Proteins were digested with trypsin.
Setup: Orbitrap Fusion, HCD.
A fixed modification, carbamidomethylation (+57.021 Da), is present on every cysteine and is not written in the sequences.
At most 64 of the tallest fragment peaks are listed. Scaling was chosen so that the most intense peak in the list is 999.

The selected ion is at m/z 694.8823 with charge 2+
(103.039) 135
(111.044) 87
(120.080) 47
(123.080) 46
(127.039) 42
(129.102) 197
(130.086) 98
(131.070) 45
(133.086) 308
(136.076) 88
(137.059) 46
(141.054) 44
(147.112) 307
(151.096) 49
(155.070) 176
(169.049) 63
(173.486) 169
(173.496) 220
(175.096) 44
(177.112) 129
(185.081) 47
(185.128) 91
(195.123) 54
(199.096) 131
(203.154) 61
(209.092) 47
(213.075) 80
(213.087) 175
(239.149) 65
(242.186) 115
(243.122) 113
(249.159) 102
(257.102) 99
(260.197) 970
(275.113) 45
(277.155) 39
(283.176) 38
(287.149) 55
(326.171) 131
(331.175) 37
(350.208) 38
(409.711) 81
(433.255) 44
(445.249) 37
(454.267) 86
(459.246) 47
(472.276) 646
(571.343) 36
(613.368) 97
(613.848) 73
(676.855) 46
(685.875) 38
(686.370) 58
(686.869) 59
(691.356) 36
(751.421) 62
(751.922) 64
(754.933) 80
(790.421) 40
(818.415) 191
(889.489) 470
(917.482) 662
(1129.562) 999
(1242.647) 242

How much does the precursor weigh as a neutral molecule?
That works out to 1387.750 Da: (m/z − 1.00728) × 2.

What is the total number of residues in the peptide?
11 residues in total.

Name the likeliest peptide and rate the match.
YLREQQVPDLK
How sure: 99%
Next best: none in contention

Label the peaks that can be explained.
* 129.10 = y1-H2O
* 130.09 = y1-NH3
* 136.08 = Y immonium
* 147.11 = y1
* 213.09 = internal-PD
* 242.19 = y2-H2O
* 249.16 = a2
* 260.20 = y2
* 277.16 = b2
* 326.17 = internal-PDL
* 350.21 = y6++
* 409.71 = b6++
* 433.26 = b3
* 454.27 = y4-H2O
* 459.25 = b7++
* 472.28 = y4
* 571.34 = y5
* 685.88 = precursor-H2O++
* 686.37 = precursor-NH3++
* 686.87 = precursor-NH3++ 13C
* 790.42 = a6
* 818.42 = b6
* 889.49 = a7
* 917.48 = b7
* 1129.56 = b9
* 1242.65 = b10